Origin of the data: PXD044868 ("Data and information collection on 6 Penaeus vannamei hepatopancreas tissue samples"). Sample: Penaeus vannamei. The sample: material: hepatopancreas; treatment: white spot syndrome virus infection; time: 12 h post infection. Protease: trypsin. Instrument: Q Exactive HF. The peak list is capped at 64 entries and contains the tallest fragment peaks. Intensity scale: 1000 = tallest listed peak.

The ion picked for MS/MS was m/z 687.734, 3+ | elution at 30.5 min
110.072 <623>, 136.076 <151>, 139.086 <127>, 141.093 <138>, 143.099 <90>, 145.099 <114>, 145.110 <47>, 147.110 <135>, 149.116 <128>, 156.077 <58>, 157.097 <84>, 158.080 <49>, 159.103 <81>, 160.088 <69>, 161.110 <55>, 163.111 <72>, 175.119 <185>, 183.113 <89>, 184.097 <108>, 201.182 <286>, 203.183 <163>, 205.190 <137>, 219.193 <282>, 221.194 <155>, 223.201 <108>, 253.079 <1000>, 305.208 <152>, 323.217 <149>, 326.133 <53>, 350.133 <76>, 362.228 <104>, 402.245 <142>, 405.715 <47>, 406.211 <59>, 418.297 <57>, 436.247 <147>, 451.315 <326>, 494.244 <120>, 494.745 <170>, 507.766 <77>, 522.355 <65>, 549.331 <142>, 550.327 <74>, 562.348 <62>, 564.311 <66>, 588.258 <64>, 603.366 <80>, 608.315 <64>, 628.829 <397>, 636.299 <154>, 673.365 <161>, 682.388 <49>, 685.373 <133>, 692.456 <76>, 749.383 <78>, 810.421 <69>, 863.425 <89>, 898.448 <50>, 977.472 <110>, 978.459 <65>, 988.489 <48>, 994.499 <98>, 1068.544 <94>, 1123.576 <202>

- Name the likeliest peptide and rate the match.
  #1 [iTRAQ8plex]-GRHEETIEILQK[iTRAQ8plex] (high, 99%)

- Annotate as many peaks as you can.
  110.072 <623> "imm H", 136.076 <151> "n/a", 139.086 <127> "n/a", 141.093 <138> "n/a", 143.099 <90> "n/a", 145.099 <114> "n/a", 145.110 <47> "n/a", 147.110 <135> "n/a", 149.116 <128> "n/a", 156.077 <58> "n/a", 157.097 <84> "n/a", 158.080 <49> "n/a", 159.103 <81> "n/a", 160.088 <69> "n/a", 161.110 <55> "n/a", 163.111 <72> "n/a", 175.119 <185> "n/a", 183.113 <89> "n/a", 184.097 <108> "n/a", 201.182 <286> "n/a", 203.183 <163> "n/a", 205.190 <137> "n/a", 219.193 <282> "n/a", 221.194 <155> "n/a", 223.201 <108> "n/a", 253.079 <1000> "n/a", 305.208 <152> "n/a", 323.217 <149> "n/a", 326.133 <53> "n/a", 350.133 <76> "n/a", 362.228 <104> "b1", 402.245 <142> "n/a", 405.715 <47> "n/a", 406.211 <59> "n/a", 418.297 <57> "n/a", 436.247 <147> "n/a", 451.315 <326> "y1", 494.244 <120> "n/a", 494.745 <170> "n/a", 507.766 <77> "b6 2+", 522.355 <65> "n/a", 549.331 <142> "n/a", 550.327 <74> "n/a", 562.348 <62> "y2-NH3", 564.311 <66> "b7 2+", 588.258 <64> "n/a", 603.366 <80> "n/a", 608.315 <64> "n/a", 628.829 <397> "b8 2+", 636.299 <154> "n/a", 673.365 <161> "n/a", 682.388 <49> "n/a", 685.373 <133> "b9 2+", 692.456 <76> "y3", 749.383 <78> "n/a", 810.421 <69> "n/a", 863.425 <89> "n/a", 898.448 <50> "n/a", 977.472 <110> "n/a", 978.459 <65> "n/a", 988.489 <48> "n/a", 994.499 <98> "n/a", 1068.544 <94> "n/a", 1123.576 <202> "n/a"

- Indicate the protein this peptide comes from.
  Major facilitator superfamily (MFS) profile domain-containing protein (C7M84_015919, A0A423SPD4), residues 235 to 246.

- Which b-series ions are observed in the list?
  b1, b6, b7, b8 and b9.